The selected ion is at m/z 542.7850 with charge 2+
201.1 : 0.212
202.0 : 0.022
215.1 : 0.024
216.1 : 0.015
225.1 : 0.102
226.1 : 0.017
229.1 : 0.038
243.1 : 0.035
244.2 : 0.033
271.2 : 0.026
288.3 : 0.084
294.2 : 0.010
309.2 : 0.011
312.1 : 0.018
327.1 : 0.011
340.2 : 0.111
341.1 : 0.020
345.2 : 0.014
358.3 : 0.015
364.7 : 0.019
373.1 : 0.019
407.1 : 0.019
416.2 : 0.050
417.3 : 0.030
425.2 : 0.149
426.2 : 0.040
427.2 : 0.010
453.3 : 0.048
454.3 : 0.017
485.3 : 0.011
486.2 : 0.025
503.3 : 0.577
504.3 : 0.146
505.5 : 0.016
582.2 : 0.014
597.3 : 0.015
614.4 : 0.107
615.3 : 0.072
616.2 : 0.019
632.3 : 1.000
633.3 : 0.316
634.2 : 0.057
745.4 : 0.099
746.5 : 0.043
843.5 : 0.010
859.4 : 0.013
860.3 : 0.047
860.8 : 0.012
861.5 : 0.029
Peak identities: [(503.3, "y5"), (632.3, "y6"), (745.4, "y7"), (860.3, "y8"), (225.1, "b2"), (340.2, "b3"), (453.3, "b4"), (229.1, "y2-NH3"), (486.2, "y5-NH3"), (243.1, "y5-H2O++"), (614.4, "y6-H2O"), (425.2, "a4"), (454.3, "b4 isotope"), (504.3, "y5 isotope"), (633.3, "y6 isotope"), (746.5, "y7 isotope")]
Sequence: HSDLEASVVK
Estimated confidence: secure, 99%
Runners-up: none
Modified residues: none
Monoisotopic mass: 1083.5560 Da
Precursor error: -0.5 ppm
Matched intensity: 74%
Backbone bonds with an ion: 4 of 9
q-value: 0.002
Neutral mass: 1083.555 Da
Cleavage: one end was not made by the enzyme
Order not fixed by the main ion series: H1-S2, A6-K10

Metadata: The biological source of the sample is Arabidopsis thaliana. Proteins were proteolysed with trypsin. The mass spectrometer used was Orbitrap Fusion, with HCD as the fragmentation method. Fragment m/z values are accurate only to about 0.5.